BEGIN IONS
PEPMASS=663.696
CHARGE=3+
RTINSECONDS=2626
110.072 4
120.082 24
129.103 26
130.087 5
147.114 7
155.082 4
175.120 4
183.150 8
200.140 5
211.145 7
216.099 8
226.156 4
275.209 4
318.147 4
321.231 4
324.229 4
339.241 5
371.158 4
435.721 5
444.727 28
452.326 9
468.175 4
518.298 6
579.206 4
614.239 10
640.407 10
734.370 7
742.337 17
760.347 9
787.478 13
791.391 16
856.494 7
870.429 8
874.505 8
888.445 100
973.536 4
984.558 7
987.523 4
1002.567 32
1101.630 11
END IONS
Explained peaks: 120.08 [imm. F], 129.10 [y1-18], 130.09 [y1-17], 147.11 [y1], 155.08 [int. PG], 183.15 [int. PL-28], 211.15 [int. PL], 216.10 [int. SQ], 226.16 [b2], 275.21 [y2], 321.23 [b3-18], 324.23 [int. PLL], 339.24 [b3], 371.16 [int. PGSE], 435.72 [y8-18^2], 444.73 [y8^2], 452.33 [b4], 518.30 [y4], 640.41 [b6], 734.37 [y6], 787.48 [b7], 791.39 [y7], 856.49 [b8-18], 870.43 [y8-18], 874.51 [b8], 888.45 [y8], 984.56 [b9-18], 987.52 [y9], 1002.57 [b9], 1101.63 [b10]
Candidates:
- KPLLSTFSQVPGSENEKK (confident)
Mods: none; Share of listed intensity explained: 86%; Protein: THO complex subunit 1 (THOC1, Q96FV9); Protein positions: 31-48; Measured neutral mass: 1988.066 Da; Residues whose order the peaks leave open: K1-P2, S5-T6, S13-E14, N15-E16

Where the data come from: Derived from Homo sapiens. For these spectra the fragmentation method was HCD.